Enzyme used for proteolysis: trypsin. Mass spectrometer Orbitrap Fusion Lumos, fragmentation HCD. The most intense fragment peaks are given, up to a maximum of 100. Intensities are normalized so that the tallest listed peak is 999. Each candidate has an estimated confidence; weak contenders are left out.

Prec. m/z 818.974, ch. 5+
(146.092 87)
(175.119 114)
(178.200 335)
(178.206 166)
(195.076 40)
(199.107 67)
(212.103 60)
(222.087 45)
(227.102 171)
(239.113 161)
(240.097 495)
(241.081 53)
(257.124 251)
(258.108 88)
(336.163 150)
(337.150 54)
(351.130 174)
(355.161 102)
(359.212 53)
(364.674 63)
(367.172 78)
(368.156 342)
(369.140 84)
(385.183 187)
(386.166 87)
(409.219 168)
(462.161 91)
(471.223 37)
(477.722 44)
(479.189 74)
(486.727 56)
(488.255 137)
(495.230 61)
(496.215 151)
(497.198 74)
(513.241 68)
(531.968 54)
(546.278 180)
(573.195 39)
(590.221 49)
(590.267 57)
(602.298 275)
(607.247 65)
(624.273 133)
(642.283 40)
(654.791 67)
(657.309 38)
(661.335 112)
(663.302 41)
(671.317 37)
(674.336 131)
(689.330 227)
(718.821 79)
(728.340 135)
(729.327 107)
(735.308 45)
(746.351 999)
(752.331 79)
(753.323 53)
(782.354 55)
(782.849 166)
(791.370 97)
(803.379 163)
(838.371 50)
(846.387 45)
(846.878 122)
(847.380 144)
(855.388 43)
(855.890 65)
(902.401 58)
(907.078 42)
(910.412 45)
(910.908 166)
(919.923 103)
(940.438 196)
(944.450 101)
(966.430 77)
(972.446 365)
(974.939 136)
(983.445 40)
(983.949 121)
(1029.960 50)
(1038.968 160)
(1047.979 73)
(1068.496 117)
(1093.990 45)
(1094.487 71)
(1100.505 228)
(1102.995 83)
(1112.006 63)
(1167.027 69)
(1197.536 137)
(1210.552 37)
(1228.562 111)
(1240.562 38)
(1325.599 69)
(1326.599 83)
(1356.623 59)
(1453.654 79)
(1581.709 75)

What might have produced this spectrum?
{"[+229.1629]-EENSGPEQQQQQEQQQQQQQQQEQHEQHSFR": "high"}

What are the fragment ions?
175.119 is y1; 199.107 is PE-CO internal; 227.102 is PE internal; 240.097 is EQ-H2O internal; 257.124 is QQ internal; 258.108 is EQ internal; 337.150 is PEQ-H2O internal; 355.161 is PEQ internal; 359.212 is b1; 368.156 is EQQ-H2O internal; 385.183 is QQQ internal; 386.166 is EQQ internal; 409.219 is y3; 488.255 is b2; 513.241 is QQQQ internal; 546.278 is y4; 590.267 is y9-H2O++; 602.298 is b3; 654.791 is y10-NH3++; 657.309 is y5-NH3; 661.335 is a4; 663.302 is y10++; 671.317 is b4-H2O; 674.336 is y5; 689.330 is b4; 718.821 is y11-NH3++; 728.340 is b5-H2O; 729.327 is b5-NH3; 746.351 is b5; 782.354 is y12-H2O++; 782.849 is y12-NH3++; 803.379 is y6; 846.387 is y13-H2O++; 846.878 is y13-NH3++; 847.380 is y13-NH3++ isotope; 855.388 is y13++; 855.890 is y13++ isotope; 910.412 is y14-H2O++; 910.908 is y14-NH3++; 940.438 is y7; 944.450 is a7; 972.446 is b7; 974.939 is y15-NH3++; 983.445 is y15++; 1038.968 is y16-NH3++; 1068.496 is y8; 1100.505 is b8; 1102.995 is y17-NH3++; 1167.027 is y18-NH3++; 1197.536 is y9; 1210.552 is b9-H2O; 1228.562 is b9; 1325.599 is y10; 1326.599 is y10 isotope; 1356.623 is b10; 1453.654 is y11; 1581.709 is y12

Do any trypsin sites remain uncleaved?
Missed sites: 0.